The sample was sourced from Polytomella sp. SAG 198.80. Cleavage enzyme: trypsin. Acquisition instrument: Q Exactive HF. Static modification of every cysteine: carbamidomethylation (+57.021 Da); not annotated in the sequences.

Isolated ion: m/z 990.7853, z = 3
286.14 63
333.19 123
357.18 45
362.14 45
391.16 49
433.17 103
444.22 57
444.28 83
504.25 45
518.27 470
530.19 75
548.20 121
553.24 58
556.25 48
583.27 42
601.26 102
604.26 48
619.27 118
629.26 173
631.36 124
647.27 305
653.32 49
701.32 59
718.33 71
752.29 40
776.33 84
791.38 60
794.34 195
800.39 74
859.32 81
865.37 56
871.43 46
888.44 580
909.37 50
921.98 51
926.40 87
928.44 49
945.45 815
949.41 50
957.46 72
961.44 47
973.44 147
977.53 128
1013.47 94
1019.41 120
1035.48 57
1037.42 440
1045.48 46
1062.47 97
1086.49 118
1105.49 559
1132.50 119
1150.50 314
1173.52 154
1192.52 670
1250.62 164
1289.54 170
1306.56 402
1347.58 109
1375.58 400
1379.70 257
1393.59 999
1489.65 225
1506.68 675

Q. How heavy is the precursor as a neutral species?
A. 2969.334 Da, where the mass equals 3 times (m/z − 1.00728).

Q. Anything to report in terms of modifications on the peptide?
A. Yes, oxidation on M4.

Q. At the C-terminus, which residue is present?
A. Lysine [K].

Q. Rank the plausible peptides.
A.
* DGIM[Oxidation]DVFDQIGGTVLSNSCGPCIGQWK (secure, 99%)

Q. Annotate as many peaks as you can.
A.
| m/z | ion |
|---|---|
| 286.14 | b3 |
| 333.19 | y2 |
| 357.18 | int. DQI |
| 362.14 | int. M[Oxidation]DV |
| 391.16 | int. FDQ |
| 433.17 | b4 |
| 444.22 | y3-NH3 |
| 504.25 | int. FDQI |
| 518.27 | y4 |
| 530.19 | b5-H2O |
| 548.20 | b5 |
| 553.24 | y9 2+ |
| 583.27 | b6-CH4SO |
| 619.27 | a6 |
| 629.26 | b6-H2O |
| 631.36 | y5 |
| 647.27 | b6 |
| 776.33 | b7-H2O |
| 791.38 | y6 |
| 794.34 | b7 |
| 888.44 | y7 |
| 909.37 | b8 |
| 928.44 | y8-NH3 |
| 945.45 | y8 |
| 1019.41 | b9-H2O |
| 1037.42 | b9 |
| 1105.49 | y9 |
| 1132.50 | b10-H2O |
| 1150.50 | b10 |
| 1192.52 | y10 |
| 1289.54 | y11-NH3 |
| 1306.56 | y11 |
| 1347.58 | b13-H2O |
| 1375.58 | y12-H2O |
| 1393.59 | y12 |
| 1489.65 | y13-NH3 |
| 1506.68 | y13 |